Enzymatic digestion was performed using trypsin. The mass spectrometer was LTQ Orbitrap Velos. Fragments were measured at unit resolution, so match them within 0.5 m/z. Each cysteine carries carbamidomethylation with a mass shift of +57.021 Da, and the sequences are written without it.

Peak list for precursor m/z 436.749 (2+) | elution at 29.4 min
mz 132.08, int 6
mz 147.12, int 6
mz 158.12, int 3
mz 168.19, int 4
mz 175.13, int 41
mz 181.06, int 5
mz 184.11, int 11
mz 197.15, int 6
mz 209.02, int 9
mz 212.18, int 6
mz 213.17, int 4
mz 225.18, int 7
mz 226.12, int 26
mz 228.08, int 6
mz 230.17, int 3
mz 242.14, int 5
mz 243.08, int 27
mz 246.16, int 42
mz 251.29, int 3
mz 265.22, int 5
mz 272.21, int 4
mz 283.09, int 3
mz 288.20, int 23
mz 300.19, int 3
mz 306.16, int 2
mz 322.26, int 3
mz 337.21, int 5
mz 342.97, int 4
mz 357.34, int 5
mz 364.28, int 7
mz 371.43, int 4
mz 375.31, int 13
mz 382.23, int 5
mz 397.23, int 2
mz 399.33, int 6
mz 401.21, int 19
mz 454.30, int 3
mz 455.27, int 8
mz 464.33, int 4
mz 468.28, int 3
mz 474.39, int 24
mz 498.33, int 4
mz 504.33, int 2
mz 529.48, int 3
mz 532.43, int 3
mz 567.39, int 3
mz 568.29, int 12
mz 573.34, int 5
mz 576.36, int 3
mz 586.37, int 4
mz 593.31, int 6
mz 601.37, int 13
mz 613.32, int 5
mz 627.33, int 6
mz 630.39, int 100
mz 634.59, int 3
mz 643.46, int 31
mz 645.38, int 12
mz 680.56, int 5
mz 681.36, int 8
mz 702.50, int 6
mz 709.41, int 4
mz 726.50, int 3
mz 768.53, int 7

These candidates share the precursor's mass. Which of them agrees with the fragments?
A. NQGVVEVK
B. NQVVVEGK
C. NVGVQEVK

A, i.e. NQGVVEVK.

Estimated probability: 99%
Peaks accounted for:
147.12  y1
225.18  b2-H2O
226.12  b2-NH3
243.08  b2
246.16  y2
272.21  a3
283.09  b3-NH3
300.19  b3
375.31  y3
382.23  b4-NH3
399.33  b4
474.39  y4
498.33  b5
573.34  y5
613.32  y6-NH3
627.33  b6
630.39  y6
709.41  b7-NH3
726.50  b7